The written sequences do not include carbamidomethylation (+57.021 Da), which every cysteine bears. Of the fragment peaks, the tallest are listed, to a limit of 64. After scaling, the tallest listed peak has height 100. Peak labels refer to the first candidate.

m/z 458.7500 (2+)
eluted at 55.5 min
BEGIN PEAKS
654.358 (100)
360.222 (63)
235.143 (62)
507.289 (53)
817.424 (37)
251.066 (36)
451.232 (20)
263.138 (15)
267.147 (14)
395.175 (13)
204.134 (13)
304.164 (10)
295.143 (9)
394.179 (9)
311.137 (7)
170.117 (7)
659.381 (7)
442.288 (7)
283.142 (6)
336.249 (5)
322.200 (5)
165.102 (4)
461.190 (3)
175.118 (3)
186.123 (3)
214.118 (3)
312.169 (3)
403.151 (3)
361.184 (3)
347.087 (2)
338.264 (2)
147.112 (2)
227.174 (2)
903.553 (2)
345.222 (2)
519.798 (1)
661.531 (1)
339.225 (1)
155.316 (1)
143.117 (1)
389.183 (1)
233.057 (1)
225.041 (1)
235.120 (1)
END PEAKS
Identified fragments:
147.11 → y1 +K
204.13 → y2 +G
360.22 → y3 +K[Formyl]
507.29 → y4 +F
654.36 → y5 +F
817.42 → y6 +Y
263.14 → b2 +VY
186.12 → y2-H2O
235.14 → a2
214.12 → int K[Formyl]G
267.15 → int FF-CO
283.14 → int YF-CO
295.14 → int FF
304.16 → int FK[Formyl]
311.14 → int YF
361.18 → int FK[Formyl]G
451.23 → int FFK[Formyl]
Match: VYFFK[Formyl]GK (0.90)
Chemical formula: C47H65N9O10
Calculated monoisotopic mass: 915.4854 Da
Precursor neutral mass: 915.485 Da

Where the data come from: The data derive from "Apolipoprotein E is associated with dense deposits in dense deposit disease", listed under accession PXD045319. Organism: Homo sapiens. The sample: material: laser-microdissected glomeruli (FFPE kidney biopsy); clinical group: dense deposit disease. The proteins had been digested by trypsin.